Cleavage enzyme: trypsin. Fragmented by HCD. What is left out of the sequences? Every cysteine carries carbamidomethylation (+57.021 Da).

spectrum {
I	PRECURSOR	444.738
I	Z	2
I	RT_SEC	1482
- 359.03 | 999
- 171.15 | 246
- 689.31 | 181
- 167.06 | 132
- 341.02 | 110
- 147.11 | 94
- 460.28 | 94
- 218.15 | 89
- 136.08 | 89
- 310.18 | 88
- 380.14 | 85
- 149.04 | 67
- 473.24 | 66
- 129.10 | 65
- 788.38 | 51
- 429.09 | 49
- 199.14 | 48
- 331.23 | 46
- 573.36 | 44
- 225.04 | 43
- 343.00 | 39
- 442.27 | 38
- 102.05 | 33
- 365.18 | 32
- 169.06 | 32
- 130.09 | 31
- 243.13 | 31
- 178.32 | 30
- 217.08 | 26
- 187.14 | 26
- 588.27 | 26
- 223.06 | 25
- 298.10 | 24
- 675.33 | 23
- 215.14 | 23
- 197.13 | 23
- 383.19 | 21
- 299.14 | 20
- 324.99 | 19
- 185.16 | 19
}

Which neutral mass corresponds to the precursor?
Neutral mass: 887.461 Da; formula: (m/z − 1.00728) × 2.

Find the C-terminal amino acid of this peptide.
Lysine, written K.

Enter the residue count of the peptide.
8 residues long.

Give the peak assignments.
m/z 147.11: y1 +K
m/z 218.15: y2 +A
m/z 331.23: y3 +I
m/z 460.28: y4 +E
m/z 573.36: y5 +I
m/z 129.10: y1-18
m/z 130.09: y1-17
m/z 442.27: y4-18
m/z 169.06: b2-18
m/z 298.10: b3-18
m/z 102.05: a1

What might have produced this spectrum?
EGEIEIAK
Est. probability: 99%